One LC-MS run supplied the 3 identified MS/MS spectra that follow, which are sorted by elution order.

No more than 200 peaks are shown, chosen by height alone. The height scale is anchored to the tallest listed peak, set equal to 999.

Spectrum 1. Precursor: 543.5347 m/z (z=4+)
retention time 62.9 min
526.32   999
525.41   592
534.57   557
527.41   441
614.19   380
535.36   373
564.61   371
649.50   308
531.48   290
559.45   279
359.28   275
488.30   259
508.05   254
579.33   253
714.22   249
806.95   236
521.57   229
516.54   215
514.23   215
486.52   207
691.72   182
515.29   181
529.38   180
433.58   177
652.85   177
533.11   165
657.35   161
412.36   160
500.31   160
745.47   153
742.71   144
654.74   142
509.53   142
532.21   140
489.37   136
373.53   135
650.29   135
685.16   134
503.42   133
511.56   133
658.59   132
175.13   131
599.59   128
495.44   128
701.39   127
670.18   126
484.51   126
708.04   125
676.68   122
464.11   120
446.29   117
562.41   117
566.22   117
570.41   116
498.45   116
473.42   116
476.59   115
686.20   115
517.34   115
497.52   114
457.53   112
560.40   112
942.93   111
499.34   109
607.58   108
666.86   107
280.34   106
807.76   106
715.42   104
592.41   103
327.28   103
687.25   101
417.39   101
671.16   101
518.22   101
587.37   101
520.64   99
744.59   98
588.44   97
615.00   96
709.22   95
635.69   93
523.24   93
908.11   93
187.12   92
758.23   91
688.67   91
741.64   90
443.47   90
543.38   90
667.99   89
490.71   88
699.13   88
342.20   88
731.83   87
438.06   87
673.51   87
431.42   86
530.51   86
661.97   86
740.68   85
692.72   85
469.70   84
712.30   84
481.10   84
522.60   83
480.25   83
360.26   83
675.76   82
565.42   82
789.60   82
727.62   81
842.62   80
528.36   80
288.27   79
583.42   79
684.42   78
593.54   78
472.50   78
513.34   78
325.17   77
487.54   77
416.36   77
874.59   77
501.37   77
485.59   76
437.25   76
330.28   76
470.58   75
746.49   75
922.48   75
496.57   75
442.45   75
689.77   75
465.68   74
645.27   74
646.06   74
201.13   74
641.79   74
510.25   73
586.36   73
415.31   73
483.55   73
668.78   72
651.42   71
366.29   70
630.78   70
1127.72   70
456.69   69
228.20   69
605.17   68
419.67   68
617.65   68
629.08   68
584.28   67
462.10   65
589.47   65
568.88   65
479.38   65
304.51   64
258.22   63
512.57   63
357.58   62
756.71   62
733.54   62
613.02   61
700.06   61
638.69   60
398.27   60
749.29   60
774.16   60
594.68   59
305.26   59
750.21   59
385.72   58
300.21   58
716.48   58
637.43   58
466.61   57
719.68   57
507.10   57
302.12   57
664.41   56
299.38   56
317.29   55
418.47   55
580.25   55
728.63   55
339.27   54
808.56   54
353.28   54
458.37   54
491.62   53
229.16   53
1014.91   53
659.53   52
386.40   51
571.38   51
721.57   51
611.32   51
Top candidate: VAEGEKESAILVAEGEAEAIR (very strong, 99%)
Mods: none
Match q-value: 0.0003
Observed mass: 2170.110 Da
Matched peaks: 175.13 (y1); 288.27 (y2); 359.28 (y3); 488.30 (y4); 559.45 (y5); 745.47 (y7); 874.59 (y8); 579.33 (y11^2); 908.11 (y17^2); 300.21 (b3); 508.05 (b10^2); 1127.72 (b11); 564.61 (b11^2); 649.50 (b13^2); 742.71 (b15^2); 806.95 (b16^2); 842.62 (b17^2); 614.19 (b12^2 or b6); 360.26 (y3 isotope); 560.40 (y5 isotope); 746.49 (y7 isotope)

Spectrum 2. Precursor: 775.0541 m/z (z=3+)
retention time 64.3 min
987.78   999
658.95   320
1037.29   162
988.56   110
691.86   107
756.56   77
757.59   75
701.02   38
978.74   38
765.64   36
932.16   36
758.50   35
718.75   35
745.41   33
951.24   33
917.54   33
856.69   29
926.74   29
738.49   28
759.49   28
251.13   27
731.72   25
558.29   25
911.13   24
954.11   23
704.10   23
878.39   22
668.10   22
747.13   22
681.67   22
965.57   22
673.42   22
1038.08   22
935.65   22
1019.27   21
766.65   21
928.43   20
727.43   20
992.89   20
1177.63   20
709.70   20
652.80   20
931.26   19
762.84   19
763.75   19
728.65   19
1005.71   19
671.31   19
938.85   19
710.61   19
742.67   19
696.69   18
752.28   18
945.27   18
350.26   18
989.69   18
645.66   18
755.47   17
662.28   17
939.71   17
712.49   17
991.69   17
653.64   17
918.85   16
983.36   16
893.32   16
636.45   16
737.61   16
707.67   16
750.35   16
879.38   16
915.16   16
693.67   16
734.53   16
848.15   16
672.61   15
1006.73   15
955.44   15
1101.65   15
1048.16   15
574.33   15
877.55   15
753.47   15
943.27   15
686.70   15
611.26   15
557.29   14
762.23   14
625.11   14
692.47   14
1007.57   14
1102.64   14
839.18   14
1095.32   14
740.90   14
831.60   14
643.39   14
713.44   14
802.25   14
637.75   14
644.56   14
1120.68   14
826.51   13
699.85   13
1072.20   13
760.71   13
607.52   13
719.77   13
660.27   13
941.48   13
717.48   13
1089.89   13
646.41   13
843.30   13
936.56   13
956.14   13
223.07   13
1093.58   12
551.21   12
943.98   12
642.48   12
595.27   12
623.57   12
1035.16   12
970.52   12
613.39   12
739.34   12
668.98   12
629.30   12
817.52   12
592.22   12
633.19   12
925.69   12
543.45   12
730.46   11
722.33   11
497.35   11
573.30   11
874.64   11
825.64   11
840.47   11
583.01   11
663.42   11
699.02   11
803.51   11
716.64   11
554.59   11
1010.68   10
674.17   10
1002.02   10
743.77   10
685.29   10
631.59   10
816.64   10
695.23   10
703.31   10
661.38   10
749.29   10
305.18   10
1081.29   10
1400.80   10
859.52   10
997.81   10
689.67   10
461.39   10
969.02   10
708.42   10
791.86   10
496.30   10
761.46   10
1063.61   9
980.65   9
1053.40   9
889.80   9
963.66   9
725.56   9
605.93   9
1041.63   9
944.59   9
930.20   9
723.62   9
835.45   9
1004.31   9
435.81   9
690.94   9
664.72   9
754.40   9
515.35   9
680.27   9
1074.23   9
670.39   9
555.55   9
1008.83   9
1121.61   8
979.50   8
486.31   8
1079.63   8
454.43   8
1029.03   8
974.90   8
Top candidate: SYVPTEVM[Oxidation]GNKLADEVLDQAK (very strong, 99%)
Mods: oxidation on M8
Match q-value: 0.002
Observed mass: 2322.140 Da
Matched peaks: 673.42 (y6); 917.54 (y8); 701.02 (y13^2); 987.78 (y18^2); 658.95 (y18^3); 1037.29 (y19^2); 251.13 (b2); 704.10 (b13^2); 932.16 (b17^2); 691.86 (y19^3 or y13-H2O^2)

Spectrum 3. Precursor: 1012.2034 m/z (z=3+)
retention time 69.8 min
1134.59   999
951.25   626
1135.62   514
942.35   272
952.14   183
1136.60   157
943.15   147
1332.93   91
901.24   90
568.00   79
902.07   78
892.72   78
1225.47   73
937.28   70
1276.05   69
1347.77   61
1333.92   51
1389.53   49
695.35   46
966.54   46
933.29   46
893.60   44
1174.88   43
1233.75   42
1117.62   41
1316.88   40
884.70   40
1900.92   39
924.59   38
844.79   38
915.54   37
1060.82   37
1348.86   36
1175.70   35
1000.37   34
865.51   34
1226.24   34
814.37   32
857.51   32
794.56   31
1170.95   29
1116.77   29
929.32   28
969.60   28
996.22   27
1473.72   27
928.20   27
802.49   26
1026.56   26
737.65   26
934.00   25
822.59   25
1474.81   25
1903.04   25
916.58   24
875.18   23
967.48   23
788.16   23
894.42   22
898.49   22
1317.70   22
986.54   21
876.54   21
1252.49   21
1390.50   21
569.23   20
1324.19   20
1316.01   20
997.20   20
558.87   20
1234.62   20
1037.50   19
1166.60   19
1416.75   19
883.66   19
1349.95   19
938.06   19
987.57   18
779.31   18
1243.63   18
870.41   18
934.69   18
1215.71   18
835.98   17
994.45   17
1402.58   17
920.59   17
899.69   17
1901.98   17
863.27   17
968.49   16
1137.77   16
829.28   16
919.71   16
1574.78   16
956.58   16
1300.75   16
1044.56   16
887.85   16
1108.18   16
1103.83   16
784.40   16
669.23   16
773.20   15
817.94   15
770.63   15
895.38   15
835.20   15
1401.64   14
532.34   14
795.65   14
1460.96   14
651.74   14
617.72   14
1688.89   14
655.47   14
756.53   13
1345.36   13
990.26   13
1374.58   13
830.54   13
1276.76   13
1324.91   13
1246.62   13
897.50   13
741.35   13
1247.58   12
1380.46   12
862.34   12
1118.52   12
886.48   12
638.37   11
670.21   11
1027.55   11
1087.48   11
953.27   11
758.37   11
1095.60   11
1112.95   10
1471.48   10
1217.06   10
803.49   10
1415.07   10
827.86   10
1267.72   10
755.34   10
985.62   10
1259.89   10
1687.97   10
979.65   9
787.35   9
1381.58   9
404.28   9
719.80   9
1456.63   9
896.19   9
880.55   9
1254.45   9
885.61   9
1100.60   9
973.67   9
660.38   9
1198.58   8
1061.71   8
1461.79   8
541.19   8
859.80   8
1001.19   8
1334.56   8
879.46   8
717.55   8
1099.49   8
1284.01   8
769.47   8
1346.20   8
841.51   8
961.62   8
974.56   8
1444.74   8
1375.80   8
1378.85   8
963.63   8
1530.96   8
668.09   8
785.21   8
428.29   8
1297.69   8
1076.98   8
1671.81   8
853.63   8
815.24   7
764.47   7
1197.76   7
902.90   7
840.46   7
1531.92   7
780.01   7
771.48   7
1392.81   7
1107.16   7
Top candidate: TGVLNTTDIESDKVTLNVPATAVYQGISK (very strong, 99%)
Mods: none
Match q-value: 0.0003
Observed mass: 3033.588 Da
Matched peaks: 695.35 (y6); 794.56 (y7); 865.51 (y8); 966.54 (y9); 1134.59 (y11); 568.00 (y11^2); 1233.75 (y12); 1347.77 (y13); 996.22 (y19^2); 1060.82 (y20^2); 1174.88 (y22^2); 1332.93 (y25^2); 802.49 (b8); 915.54 (b9); 1473.72 (b14); 788.16 (b15^2); 901.24 (b17^2); 1900.92 (b18); 951.25 (b18^2); 898.49 (b9-NH3); 942.35 (b18-H2O^2 or b18-NH3^2); 795.65 (y7 isotope); 803.49 (b8 isotope); 916.58 (b9 isotope); 967.48 (y9 isotope); 1135.62 (y11 isotope); 1234.62 (y12 isotope); 1348.86 (y13 isotope); 1474.81 (b14 isotope); 1901.98 (b18 isotope)

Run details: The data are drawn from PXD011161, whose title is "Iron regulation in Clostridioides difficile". Organism: Clostridioides difficile 050-P50-2011. Cells lysed by sonication in urea/thiourea/CHAPS buffer, acetone precipitation, SDS-PAGE with lanes cut into 10 slices, in-gel trypsin digestion; nanoLC (self-packed C18, 80 min acetic acid/acetonitrile gradient) on an Orbitrap Elite. Recorded for this sample: material: cells (cytoplasmic proteome); genotype: wild type; treatment: low iron; dose: 0.2 µM iron; time: exponential growth phase; medium: Clostridium difficile minimal medium (CDMM). Digestion was done with trypsin. Note that the data were acquired on LTQ Orbitrap Elite with CID fragmentation. The fragment scans are low resolution (about ±0.5 m/z).